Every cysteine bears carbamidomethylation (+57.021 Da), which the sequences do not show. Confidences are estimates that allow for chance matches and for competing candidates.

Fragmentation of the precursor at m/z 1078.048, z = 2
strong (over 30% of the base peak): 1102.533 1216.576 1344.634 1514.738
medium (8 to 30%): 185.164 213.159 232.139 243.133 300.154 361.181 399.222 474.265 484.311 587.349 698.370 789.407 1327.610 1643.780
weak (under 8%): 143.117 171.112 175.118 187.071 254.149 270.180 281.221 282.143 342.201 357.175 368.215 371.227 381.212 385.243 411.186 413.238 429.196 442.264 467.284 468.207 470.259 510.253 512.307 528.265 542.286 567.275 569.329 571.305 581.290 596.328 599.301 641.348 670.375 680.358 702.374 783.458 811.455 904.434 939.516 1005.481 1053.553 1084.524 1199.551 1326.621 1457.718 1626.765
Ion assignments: 175.118 is y1 +R, 232.139 is y2 +G, 361.181 is y3 +E, 474.265 is y4 +I, 587.349 is y5 +L, 702.374 is y6 +D, 789.407 is y7 +S, 904.434 is y8 +D, 1005.481 is y9 +T, 1102.533 is y10 +P, 1216.576 is y11 +N, 1344.634 is y12 +Q, 1457.718 is y13 +I, 1514.738 is y14 +G, 1643.780 is y15 +E, 213.159 is b2 +VL, 342.201 is b3 +E, 399.222 is b4 +G, 512.307 is b5 +L, 641.348 is b6 +E, 698.370 is b7 +G, 811.455 is b8 +I, 939.516 is b9 +Q, 1053.553 is b10 +N, 1084.524 is y10-18, 1199.551 is y11-17, 1326.621 is y12-18, 1327.610 is y12-17, 1626.765 is y15-17, 381.212 is b4-18, 680.358 is b7-18, 185.164 is a2, 371.227 is a4, 484.311 is a5, 670.375 is a7, 783.458 is a8, 143.117 is GL-28 internal, 171.112 is GL internal, 187.071 is EG internal, 243.133 is LE internal, 282.143 is LEG-18 internal, 300.154 is LEG internal, 357.175 is GLEG internal, 413.238 is LEGL internal, 429.196 is EGLE internal
Peptide call: VLEGLEGIQNPTDSDLIEGR, near certain, 99%
Explained intensity: 88%
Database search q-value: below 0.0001
Order taken from the database: V1-L2

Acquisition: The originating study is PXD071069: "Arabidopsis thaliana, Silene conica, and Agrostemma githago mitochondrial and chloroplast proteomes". The sample: organism: Arabidopsis thaliana; strain: Col-0; material: purified chloroplasts from rosette leaves; time: about 9 weeks after sowing; medium: potting mix, short day (10 h light); extract: PreOmics iST lysis, S-trap tryptic digest. Digestion of the proteins employed trypsin. The measurements used Q Exactive HF as the mass spectrometer and HCD for fragmentation.